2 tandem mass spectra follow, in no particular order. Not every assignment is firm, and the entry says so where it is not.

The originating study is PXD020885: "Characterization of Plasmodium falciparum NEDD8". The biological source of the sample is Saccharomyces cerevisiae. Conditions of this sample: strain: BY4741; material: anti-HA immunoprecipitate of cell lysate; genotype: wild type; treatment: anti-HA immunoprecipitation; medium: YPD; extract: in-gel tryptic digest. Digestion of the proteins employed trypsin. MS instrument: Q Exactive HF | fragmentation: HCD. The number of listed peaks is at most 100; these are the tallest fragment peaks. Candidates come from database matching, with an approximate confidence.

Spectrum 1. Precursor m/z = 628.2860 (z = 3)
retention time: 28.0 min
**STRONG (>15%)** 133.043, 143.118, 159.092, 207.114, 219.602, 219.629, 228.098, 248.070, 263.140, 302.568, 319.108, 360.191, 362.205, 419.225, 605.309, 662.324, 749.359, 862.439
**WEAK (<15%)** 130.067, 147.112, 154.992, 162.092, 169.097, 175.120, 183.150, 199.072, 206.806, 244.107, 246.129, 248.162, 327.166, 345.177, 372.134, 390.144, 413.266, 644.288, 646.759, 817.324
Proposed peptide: SC[+57.0215]AAAGTEC[+57.0215]LISGWGNTK
Confidence: 99%
Peak assignments:
147.112: y1 +K
248.162: y2 +T
362.205: y3 +N
419.225: y4 +G
605.309: y5 +W
662.324: y6 +G
749.359: y7 +S
862.439: y8 +I
248.070: b2 +SC[+57.0215]
319.108: b3 +A
390.144: b4 +A
345.177: y3-NH3
372.134: b4-H2O
244.107: internal GW
133.043: C(cam) immonium
159.092: W immonium

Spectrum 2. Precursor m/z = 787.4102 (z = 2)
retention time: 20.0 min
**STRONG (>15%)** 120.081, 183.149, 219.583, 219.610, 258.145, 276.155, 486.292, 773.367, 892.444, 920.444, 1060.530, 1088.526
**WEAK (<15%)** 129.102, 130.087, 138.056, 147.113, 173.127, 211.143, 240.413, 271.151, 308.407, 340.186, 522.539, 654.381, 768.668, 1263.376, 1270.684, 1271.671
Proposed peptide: none found